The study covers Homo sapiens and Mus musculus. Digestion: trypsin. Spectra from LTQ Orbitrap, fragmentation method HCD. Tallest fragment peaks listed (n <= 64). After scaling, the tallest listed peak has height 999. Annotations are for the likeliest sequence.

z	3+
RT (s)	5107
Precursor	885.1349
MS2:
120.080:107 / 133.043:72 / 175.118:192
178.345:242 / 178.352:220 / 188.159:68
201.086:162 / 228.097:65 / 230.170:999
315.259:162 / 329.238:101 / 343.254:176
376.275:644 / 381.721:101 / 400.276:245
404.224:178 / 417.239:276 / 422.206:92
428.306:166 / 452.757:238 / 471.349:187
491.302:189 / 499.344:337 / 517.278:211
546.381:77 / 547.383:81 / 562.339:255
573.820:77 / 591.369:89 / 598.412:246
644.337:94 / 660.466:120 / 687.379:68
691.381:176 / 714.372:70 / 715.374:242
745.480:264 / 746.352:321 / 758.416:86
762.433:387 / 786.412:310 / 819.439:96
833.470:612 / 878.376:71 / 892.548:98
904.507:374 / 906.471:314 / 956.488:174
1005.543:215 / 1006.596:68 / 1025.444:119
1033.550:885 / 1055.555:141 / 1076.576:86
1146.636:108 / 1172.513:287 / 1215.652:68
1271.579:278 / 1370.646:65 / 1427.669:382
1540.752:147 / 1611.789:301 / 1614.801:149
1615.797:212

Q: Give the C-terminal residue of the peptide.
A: Lysine, written K.

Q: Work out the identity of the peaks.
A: 376.275 is y1 +K[TMT6plex], 491.302 is y2 +D, 562.339 is y3 +A, 691.381 is y4 +E, 819.439 is y5 +Q, 906.471 is y6 +S, 1005.543 is y7 +V, 1076.576 is y8 +A, 329.238 is b1 +[TMT6plex]-V, 428.306 is b2 +V, 591.369 is b3 +Y, 762.433 is b6 +GGG, 833.470 is b7 +A, 904.507 is b8 +A, 1033.550 is b9 +E, 1146.636 is b10 +I, 1215.652 is b11-H2O, 133.043 is imm. C(cam), 230.170 is intact tag

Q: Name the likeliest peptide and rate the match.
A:
  [TMT6plex]-VVYGGGAAEISC[Carbamidomethyl]ALAVSQEADK[TMT6plex]	high

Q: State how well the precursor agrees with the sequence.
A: Theoretical m/z = 885.1351, thus error = -0.2 ppm.

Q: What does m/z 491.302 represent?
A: The identity of the m/z 491.302 peak is y2: the last 2 residues (DK), charge 1+.

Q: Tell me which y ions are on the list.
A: y1, y2, y3, y4, y5, y6, y7 and y8.